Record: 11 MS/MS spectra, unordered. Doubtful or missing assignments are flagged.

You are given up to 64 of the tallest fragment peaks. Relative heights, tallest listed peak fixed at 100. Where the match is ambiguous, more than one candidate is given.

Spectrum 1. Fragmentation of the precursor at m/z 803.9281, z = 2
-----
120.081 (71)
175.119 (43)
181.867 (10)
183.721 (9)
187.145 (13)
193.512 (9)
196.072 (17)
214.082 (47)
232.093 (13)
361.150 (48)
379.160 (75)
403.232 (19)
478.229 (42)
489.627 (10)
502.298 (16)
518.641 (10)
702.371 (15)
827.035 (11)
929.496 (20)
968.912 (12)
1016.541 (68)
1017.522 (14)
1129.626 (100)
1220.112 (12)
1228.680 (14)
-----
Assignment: [Carbamyl]-STFVLSNLAEVVER (prob. 0.90)
Calculated monoisotopic mass: 1605.8362 Da; Precursor error: +3.4 ppm; Matched intensity: 82%; Bond coverage: 9 of 13; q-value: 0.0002; Protein: F-box only protein 22 (FBXO22, Q8NEZ5)
Peaks accounted for: y10 (1129.63); b3 (379.16); imm(F) (120.08); y9 (1016.54); b3-H2O (361.15); b2-H2O (214.08); y1 (175.12); b4 (478.23); y8 (929.50); y3 (403.23); y4 (502.30); y6 (702.37); y11 (1228.68); b2 (232.09)

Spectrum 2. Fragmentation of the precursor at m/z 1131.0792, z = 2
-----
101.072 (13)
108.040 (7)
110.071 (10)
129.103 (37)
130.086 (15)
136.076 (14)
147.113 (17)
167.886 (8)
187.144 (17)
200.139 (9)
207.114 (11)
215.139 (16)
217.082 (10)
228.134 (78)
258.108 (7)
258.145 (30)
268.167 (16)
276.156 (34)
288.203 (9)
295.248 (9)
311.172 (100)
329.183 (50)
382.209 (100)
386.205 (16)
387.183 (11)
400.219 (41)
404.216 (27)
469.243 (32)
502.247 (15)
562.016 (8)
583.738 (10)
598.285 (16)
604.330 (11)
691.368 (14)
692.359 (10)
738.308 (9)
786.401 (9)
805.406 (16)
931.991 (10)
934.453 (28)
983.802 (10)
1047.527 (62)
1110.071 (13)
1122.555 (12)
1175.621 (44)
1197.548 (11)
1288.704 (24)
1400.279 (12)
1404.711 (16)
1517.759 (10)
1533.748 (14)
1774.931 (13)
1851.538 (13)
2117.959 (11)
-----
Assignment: [Carbamyl]-ALTASEIEDLKLENSSLQEK (prob. 0.90)
Calculated monoisotopic mass: 2260.1434 Da; Precursor error: +0.2 ppm; Matched intensity: 77%; Bond coverage: 14 of 19; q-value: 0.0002; Protein: Hyaluronan mediated motility receptor (HMMR, O75330)
Peaks accounted for: b3-H2O (311.17); b4-H2O (382.21); b2 (228.13); y9 (1047.53); b3 (329.18); y10 (1175.62); b4 (400.22); y1-H2O (129.10); y2 (276.16); b5-H2O (469.24); y2-H2O (258.15); y8 (934.45); y3 (404.22); y11 (1288.70); int(LT-CO) (187.14); y1 (147.11); b6-H2O (598.29); int(LT) (215.14); y7 (805.41); y3-H2O (386.21); y1-NH3 (130.09); y6 (691.37); imm(Q) (101.07); y15 (1774.93); prec-NH3++ (1122.56); y3-NH3 (387.18); y5 (604.33); int(SE) (217.08); a2 (200.14); int(QE) (258.11)

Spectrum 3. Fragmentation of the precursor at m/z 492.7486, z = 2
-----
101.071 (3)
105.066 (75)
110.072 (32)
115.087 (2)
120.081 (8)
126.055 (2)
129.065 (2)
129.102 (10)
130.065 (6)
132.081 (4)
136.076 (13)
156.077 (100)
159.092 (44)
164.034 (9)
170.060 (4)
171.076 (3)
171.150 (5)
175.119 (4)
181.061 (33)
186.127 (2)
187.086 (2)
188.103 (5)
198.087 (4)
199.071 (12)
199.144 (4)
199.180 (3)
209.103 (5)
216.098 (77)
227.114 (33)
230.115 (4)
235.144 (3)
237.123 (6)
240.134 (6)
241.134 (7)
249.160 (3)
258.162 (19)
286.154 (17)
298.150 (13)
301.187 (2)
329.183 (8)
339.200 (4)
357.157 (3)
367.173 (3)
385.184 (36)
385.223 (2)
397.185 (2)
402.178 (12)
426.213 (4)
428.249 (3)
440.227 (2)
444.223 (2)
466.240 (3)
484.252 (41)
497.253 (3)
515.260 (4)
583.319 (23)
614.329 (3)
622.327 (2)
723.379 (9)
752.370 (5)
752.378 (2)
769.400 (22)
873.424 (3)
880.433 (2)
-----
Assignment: TNFFEK[Carbamyl]R (prob. 0.90)
Calculated monoisotopic mass: 983.4825 Da; Precursor error: +0.2 ppm; Matched intensity: 18%; Bond coverage: 3 of 6; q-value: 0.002
Peaks accounted for: b2 (216.10); y5 (769.40); b2-NH3 (199.07); imm(F) (120.08); a2 (188.10); y5-NH3 (752.37); b2-H2O (198.09); y1 (175.12); y4 (622.33); b6-NH3++ (397.19)

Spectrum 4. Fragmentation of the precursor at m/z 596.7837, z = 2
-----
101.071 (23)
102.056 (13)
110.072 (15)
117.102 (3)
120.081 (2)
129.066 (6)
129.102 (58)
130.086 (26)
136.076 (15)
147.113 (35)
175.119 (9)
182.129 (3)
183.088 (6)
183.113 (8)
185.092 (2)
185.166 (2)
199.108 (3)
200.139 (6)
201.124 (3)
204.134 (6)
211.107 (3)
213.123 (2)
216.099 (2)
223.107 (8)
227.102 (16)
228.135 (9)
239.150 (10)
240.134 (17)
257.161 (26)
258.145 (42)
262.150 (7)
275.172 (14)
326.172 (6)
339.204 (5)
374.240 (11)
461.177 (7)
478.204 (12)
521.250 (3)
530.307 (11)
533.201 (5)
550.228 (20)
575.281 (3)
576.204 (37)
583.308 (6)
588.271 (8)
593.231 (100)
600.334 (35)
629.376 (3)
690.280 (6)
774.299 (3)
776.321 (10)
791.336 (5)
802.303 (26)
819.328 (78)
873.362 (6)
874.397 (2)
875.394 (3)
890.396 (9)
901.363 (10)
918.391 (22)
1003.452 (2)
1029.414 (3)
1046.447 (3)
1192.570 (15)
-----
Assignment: [Carbamyl]-RYDDPEVQK (prob. 0.90)
Calculated monoisotopic mass: 1191.5520 Da; Precursor error: +0.7 ppm; Matched intensity: 76%; Bond coverage: 6 of 8; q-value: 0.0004; Protein: Stress-70 protein, mitochondrial (HSPA9, P38646)
Peaks accounted for: b4 (593.23); b6 (819.33); y1-H2O (129.10); y2-NH3 (258.15); b4-NH3 (576.20); y1 (147.11); y5 (600.33); b6-NH3 (802.30); y1-NH3 (130.09); y2-H2O (257.16); imm(Q) (101.07); b7 (918.39); int(PE) (227.10); imm(Y) (136.08); y2 (275.17); imm(E) (102.06); b3 (478.20); y3 (374.24); b7-NH3 (901.36); a7 (890.40); int(VQ) (228.14); prec-NH3++ (588.27); b3-NH3 (461.18); int(PEV) (326.17); int(VQ-CO) (200.14); b5 (690.28); y5-NH3 (583.31); a6 (791.34); int(PE-CO) (199.11); b8 (1046.45)

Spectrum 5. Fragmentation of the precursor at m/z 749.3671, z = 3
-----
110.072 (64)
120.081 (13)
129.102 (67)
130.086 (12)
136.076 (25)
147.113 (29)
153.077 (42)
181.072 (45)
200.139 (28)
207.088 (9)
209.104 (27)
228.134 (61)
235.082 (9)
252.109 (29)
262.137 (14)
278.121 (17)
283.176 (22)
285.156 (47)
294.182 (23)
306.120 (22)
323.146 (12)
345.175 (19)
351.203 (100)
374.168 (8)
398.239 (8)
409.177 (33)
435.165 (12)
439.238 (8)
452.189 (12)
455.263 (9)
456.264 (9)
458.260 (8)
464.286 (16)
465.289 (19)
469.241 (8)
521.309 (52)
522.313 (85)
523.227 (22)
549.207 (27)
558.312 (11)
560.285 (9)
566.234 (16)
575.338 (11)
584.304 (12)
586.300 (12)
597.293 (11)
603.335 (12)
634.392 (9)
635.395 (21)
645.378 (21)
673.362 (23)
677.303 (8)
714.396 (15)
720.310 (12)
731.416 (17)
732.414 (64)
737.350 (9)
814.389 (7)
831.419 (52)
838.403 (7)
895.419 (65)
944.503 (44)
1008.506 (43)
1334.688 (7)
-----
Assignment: [Carbamyl]-HAAENPGKYNILGTNTIM[Oxidation]DK (prob. 0.90)
Calculated monoisotopic mass: 2245.0797 Da; Precursor error: -0.1 ppm; Matched intensity: 46%; Bond coverage: 13 of 19; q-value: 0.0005; Protein: Heterogeneous nuclear ribonucleoprotein U (HNRNPU, Q00839)
Peaks accounted for: y1-H2O (129.10); y8 (895.42); imm(H) (110.07); y8-CH4SO (831.42); b1 (181.07); y9-CH4SO (944.50); y9 (1008.51); a1 (153.08); y3 (409.18); b2 (252.11); y1 (147.11); b5-NH3 (549.21); imm(Y) (136.08); int(PGK) (283.18); y3-CH4SO (345.18); b5 (566.23); y2 (262.14); b4 (452.19); b3 (323.15); y1-NH3 (130.09); b7 (720.31); y6 (737.35); int(PGKYN) (560.29); int(NILG) (398.24); y4-CH4SO (458.26); int(GTNT) (374.17); y7 (838.40); y12-CH4SO (1334.69)

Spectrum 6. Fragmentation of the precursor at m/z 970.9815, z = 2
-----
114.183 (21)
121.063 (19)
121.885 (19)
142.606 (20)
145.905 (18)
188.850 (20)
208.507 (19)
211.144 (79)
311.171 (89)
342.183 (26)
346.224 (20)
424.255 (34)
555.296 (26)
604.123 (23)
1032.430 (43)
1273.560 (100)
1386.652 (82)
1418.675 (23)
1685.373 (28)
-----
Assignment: [Carbamyl]-GLPLMIQIDTYSYNNR (prob. 0.40) or none of these (prob. 0.60)
Peaks accounted for: y10 (1273.56); b3 (311.17); y11 (1386.65); int(LP) (211.14); y8 (1032.43); b4 (424.26); b5 (555.30); int(PLM) (342.18)

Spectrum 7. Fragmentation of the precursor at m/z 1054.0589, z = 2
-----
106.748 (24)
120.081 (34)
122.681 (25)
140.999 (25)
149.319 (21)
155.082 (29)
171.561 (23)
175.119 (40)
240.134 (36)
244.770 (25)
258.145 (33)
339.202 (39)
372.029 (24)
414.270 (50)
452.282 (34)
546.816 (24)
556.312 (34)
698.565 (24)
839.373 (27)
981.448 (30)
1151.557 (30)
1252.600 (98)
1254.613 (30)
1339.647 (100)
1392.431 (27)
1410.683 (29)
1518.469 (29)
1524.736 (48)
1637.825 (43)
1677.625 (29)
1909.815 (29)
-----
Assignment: VLGSILNASTVAAAMCMVVTR (prob. 0.90)
Calculated monoisotopic mass: 2106.0999 Da; Precursor error: +1.6 ppm; Matched intensity: 51%; Bond coverage: 8 of 20; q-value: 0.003; Protein: RNA-binding protein RO60 (RO60, P10155)
Peaks accounted for: y13 (1339.65); y12 (1252.60); y15 (1524.74); y16 (1637.83); y1 (175.12); b4-H2O (339.20); int(LGS-H2O) (240.13); b5-H2O (452.28); int(LGS) (258.15); y9 (981.45); y11 (1151.56); y14 (1410.68)

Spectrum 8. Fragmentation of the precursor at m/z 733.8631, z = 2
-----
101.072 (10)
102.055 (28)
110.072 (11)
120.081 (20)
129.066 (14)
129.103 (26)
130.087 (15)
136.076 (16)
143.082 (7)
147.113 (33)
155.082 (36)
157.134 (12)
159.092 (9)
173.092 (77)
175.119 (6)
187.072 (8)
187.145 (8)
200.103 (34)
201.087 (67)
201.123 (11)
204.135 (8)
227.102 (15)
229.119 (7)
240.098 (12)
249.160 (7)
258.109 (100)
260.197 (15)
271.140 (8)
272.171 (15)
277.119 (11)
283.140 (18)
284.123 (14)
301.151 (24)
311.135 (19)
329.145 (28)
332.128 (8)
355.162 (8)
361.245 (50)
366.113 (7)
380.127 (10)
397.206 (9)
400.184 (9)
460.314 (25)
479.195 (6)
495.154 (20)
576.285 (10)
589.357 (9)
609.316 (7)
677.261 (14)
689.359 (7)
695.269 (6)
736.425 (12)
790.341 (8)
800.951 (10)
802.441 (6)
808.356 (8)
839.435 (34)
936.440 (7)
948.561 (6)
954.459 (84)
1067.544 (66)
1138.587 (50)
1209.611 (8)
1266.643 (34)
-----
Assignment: AEGAALDCFEVTLK (prob. 0.99)
Calculated monoisotopic mass: 1465.7123 Da; Precursor error: -0.4 ppm; Matched intensity: 78%; Bond coverage: 12 of 13; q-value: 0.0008; Protein: Spindlin interactor and repressor of chromatin-binding protein (SPINDOC, Q9BUA3)
Peaks accounted for: b3 (258.11); y8 (954.46); a2 (173.09); b2 (201.09); y9 (1067.54); y10 (1138.59); y3 (361.25); int(GAA) (200.10); y7 (839.44); y12 (1266.64); y1 (147.11); b4 (329.15); imm(E) (102.06); y1-H2O (129.10); y4 (460.31); a4 (301.15); imm(F) (120.08); int(DCFE) (495.15); b4-H2O (311.14); y2 (260.20); y1-NH3 (130.09); int(GA) (129.07); b3-H2O (240.10); y6 (736.43); int(FE) (277.12); int(VT) (201.12); int(GA-CO) (101.07); int(CFE) (380.13); b5 (400.18); y5 (589.36); y11 (1209.61); int(EG) (187.07); int(LDC) (332.13); int(AA) (143.08); int(DCF) (366.11); int(LD) (229.12); int(LDCF) (479.20)

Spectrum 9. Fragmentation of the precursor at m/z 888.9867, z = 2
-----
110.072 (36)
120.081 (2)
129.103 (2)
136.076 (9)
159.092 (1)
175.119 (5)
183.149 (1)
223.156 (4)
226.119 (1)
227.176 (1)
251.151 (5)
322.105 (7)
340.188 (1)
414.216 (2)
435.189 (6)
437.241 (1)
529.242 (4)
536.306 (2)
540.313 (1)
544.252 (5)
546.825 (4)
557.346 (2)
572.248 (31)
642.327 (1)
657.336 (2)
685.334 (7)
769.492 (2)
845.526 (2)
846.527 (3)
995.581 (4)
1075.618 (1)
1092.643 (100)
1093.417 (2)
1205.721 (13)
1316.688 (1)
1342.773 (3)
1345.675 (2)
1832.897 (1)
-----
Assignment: [Carbamyl]-DYLHLPPEIVPATLR (prob. 0.85) or none of these (prob. 0.15)
Calculated monoisotopic mass: 1775.9570 Da; Precursor error: +1.0 ppm; Matched intensity: 91%; Bond coverage: 8 of 14; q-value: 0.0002; Protein: Small ribosomal subunit protein eS10 (RPS10, P46783)
Peaks accounted for: y10 (1092.64); imm(H) (110.07); b4 (572.25); y11 (1205.72); imm(Y) (136.08); b2 (322.11); b5 (685.33); b3 (435.19); int(LH) (251.15); a4 (544.25); y1 (175.12); y10++ (546.83); int(LH-CO) (223.16); y9 (995.58); y12 (1342.77); int(PPEIV) (536.31); a5 (657.34); y7 (769.49); int(YLH) (414.22); y5 (557.35); y10-NH3 (1075.62); int(LPPE) (437.24); y5-NH3 (540.31); int(PEI) (340.19)

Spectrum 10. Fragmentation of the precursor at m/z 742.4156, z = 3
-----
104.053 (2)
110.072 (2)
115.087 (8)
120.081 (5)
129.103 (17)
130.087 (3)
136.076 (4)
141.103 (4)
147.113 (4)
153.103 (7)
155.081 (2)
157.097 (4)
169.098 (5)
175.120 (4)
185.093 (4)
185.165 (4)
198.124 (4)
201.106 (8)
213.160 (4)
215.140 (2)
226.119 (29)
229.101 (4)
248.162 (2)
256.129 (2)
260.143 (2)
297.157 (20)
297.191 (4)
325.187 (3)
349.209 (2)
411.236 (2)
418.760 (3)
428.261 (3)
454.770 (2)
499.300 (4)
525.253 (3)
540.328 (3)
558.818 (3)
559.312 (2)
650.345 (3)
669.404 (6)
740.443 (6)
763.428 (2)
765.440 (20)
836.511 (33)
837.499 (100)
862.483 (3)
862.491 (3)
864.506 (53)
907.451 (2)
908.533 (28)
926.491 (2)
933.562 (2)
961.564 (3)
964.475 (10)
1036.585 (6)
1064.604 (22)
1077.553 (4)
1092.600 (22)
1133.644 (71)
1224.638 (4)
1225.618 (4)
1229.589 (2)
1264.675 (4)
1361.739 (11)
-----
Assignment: AAGR[Methyl]GIPAGVPMPQAPAGLAGPVR (prob. 0.70) or none of these (prob. 0.30)
Peaks accounted for: y9 (837.50); y12 (1133.64); b10 (864.51); a10 (836.51); int(PQ) (226.12); y10 (908.53); b12 (1092.60); a12 (1064.60); int(PQA) (297.16); b9 (765.44); int(GV-CO) (129.10); y14 (1361.74); int(PM-CO) (201.11); a2 (115.09); y7 (669.40); y11 (1036.59); y8 (740.44); int(PA) (169.10); y13 (1264.68); y5 (499.30); y1 (175.12); int(PQ-CO) (198.12); int(PA-CO) (141.10); int(PM) (229.10); int(GV) (157.10); y4 (428.26); b6 (540.33); b11 (961.56); int(PAGV) (325.19); y12-NH3++ (558.82); int(PMPQA) (525.25); a11 (933.56); y4-NH3 (411.24); y10++ (454.77); int(GP) (155.08); imm(M) (104.05)

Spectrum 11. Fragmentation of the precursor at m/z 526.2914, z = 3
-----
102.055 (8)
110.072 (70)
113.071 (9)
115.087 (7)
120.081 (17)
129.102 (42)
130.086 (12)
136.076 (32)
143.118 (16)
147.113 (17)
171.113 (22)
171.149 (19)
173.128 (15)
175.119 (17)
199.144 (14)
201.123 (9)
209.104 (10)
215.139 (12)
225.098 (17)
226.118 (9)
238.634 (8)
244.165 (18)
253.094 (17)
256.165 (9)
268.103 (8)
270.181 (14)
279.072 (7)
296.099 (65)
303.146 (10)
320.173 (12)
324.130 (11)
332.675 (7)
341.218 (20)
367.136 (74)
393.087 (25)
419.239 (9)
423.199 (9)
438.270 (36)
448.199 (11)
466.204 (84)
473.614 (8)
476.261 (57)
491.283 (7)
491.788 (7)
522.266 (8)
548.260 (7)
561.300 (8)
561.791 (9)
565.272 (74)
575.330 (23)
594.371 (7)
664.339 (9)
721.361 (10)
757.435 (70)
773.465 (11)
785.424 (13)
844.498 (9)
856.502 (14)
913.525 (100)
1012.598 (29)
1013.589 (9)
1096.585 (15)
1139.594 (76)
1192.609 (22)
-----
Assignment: [Carbamyl]-DHAVVVGVYRPPPK (prob. 0.85) or none of these (prob. 0.15)
Calculated monoisotopic mass: 1575.8522 Da; Precursor error: +0.1 ppm; Matched intensity: 75%; Bond coverage: 13 of 13; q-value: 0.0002; Protein: rRNA 2'-O-methyltransferase fibrillarin (FBL, P22087)
Peaks accounted for: y8 (913.53); b4 (466.20); b10 (1139.59); b5 (565.27); b3 (367.14); imm(H) (110.07); y6 (757.44); b2 (296.10); int(GVYR) (476.26); y1-H2O (129.10); y4 (438.27); imm(Y) (136.08); y9 (1012.60); y3++ (171.11); y3 (341.22); int(VV-CO) (171.15); y2 (244.17); y1 (147.11); int(AVV) (270.18); int(VV) (199.14); y7 (856.50); y1-NH3 (130.09); int(YR) (320.17); b4-H2O (448.20); b7 (721.36); int(HA) (209.10); int(VVG) (256.17); int(VYR) (419.24); b10-NH3++ (561.79); b6 (664.34); a2 (268.10); y13+++ (473.61); b10-H2O++ (561.30); y5 (594.37); b6++ (332.68)

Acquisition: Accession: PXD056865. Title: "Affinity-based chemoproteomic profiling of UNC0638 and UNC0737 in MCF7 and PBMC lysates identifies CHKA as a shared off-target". The origin of the sample is Homo sapiens. Proteins were cut into peptides with trypsin. The instrument in this experiment was Q Exactive. Note that fragments of known charge are reported as if singly charged.